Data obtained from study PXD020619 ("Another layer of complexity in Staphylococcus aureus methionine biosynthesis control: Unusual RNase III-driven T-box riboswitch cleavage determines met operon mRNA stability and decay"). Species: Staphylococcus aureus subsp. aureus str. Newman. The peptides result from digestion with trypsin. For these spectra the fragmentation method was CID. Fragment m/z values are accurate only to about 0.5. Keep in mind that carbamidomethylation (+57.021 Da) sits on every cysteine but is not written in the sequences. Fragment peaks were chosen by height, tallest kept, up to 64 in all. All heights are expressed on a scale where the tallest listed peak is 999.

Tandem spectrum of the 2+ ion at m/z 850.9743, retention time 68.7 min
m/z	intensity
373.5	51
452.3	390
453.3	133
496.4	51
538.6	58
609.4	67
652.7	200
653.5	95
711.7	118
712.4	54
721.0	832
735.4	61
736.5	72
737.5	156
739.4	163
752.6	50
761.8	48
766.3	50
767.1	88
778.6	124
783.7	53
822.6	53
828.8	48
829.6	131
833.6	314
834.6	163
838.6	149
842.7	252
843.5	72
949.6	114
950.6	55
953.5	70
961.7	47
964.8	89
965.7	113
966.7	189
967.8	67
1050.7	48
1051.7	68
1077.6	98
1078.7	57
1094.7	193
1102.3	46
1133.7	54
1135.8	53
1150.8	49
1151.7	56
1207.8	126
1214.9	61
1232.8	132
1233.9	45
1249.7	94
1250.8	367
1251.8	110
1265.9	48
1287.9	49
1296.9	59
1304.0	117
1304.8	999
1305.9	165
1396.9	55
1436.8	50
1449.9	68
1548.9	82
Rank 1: K[+8.0142]EGNEGLLTVTVPAEK[+8.0142] (80%)
What each peak is: 452.3 y4, 453.3 y4 isotope, 652.7 y6, 736.5 b7, 965.7 y9, 1133.7 b11-17, 1135.8 y11, 1150.8 b11, 1232.8 b12-17, 1233.9 b12-17 isotope, 1249.7 b12